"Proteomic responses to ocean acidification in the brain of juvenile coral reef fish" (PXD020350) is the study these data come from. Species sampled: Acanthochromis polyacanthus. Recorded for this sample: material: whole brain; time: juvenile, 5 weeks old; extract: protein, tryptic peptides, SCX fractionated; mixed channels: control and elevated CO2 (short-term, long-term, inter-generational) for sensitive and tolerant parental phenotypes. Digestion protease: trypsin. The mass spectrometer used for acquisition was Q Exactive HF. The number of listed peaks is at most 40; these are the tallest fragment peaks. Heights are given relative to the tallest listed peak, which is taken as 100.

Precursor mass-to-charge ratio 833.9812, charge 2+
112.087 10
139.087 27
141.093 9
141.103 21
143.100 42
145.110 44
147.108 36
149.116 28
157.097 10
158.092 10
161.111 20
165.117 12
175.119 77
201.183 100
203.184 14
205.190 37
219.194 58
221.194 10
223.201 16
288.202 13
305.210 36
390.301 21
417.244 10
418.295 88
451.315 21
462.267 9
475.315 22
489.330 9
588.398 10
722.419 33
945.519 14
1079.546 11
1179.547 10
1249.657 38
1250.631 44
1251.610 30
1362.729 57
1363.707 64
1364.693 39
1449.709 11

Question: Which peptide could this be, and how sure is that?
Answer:
* [+304.2054]-LGLQNDLFSLSR (confidence 0.90)

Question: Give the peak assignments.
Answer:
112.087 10 imm. R-NH3
139.087 27 n/a
141.093 9 n/a
141.103 21 n/a
143.100 42 n/a
145.110 44 n/a
147.108 36 n/a
149.116 28 n/a
157.097 10 n/a
158.092 10 y1-NH3+
161.111 20 n/a
165.117 12 n/a
175.119 77 y1+
201.183 100 n/a
203.184 14 n/a
205.190 37 n/a
219.194 58 n/a
221.194 10 n/a
223.201 16 n/a
288.202 13 n/a
305.210 36 cleaved tag
390.301 21 a1+
417.244 10 n/a
418.295 88 b1+
451.315 21 n/a
462.267 9 y4+
475.315 22 b2+
489.330 9 n/a
588.398 10 b3+
722.419 33 y6+
945.519 14 b6+
1079.546 11 y9+
1179.547 10 n/a
1249.657 38 y11+
1250.631 44 n/a
1251.610 30 n/a
1362.729 57 n/a
1363.707 64 n/a
1364.693 39 n/a
1449.709 11 n/a

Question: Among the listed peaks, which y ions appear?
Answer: y1, y4, y6, y9 and y11.

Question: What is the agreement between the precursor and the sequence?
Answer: Taking 833.9751 as the calculated m/z, the error equals +7.3 ppm.